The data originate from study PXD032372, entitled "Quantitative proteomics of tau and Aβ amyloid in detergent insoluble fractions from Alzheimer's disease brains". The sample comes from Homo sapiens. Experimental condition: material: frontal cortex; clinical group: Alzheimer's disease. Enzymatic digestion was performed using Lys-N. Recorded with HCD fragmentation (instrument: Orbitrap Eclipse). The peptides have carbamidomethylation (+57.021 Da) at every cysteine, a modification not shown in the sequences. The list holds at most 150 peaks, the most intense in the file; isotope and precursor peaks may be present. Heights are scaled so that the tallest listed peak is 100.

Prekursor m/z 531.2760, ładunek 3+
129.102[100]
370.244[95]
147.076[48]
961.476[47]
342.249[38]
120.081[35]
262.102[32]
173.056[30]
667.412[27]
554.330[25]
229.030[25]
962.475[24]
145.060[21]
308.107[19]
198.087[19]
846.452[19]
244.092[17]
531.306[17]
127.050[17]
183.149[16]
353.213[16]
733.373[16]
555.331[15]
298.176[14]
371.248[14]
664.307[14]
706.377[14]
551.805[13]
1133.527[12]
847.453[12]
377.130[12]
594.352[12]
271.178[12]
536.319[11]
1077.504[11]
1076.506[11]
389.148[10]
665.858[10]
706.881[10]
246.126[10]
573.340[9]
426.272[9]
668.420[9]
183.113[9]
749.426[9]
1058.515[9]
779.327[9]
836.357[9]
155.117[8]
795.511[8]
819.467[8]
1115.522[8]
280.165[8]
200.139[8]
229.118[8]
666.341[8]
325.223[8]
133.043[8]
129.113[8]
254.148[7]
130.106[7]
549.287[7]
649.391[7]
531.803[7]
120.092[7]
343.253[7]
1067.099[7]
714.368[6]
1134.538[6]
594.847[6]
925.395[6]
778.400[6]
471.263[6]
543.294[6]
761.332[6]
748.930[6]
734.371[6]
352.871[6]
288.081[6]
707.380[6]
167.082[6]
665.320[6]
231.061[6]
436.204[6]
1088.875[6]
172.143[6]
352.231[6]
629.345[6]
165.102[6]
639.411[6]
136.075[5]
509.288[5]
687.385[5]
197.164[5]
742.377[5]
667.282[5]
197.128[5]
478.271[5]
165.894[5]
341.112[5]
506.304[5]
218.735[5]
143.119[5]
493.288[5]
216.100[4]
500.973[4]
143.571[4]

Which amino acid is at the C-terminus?
A (alanine).

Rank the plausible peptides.
KAAVPSIKFCLDN[Deamidated]GA (confidence 99%)

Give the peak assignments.
- 147.08: y2
- 262.10: y3
- 377.13: y4
- 925.40: y8
- 200.14: b2
- 271.18: b3
- 370.24: b4
- 554.33: b6
- 667.41: b7
- 795.51: b8
- 551.81: b10++
- 665.86: b12++
- 244.09: y3-H2O
- 183.11: b2-NH3
- 254.15: b3-NH3
- 352.23: b4-H2O
- 353.21: b4-NH3
- 536.32: b6-H2O
- 543.29: b10-NH3++
- 714.37: b13-H2O++
- 172.14: a2
- 342.25: a4
- 280.17: internal PSI-H2O
- 288.08: internal DN[Deamidated]G
- 298.18: internal PSI
- 389.15: internal CLD
- 426.27: internal PSIK
- 549.29: internal IKFC
- 573.34: internal PSIKF
- 733.37: internal PSIKFC
- 120.08: imm(F)
- 133.04: imm(C(cam))
- 343.25: a4 M+1
- 371.25: b4 M+1
- 555.33: b6 M+1
- 668.42: b7 M+1
- 734.37: internal PSIKFC M+1

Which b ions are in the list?
b2, b3, b4, b6, b7, b8, b10 and b12.

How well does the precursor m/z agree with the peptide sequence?
theoretical_mz=531.2765; error=-0.9 ppm.

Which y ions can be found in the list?
y2, y3, y4 and y8.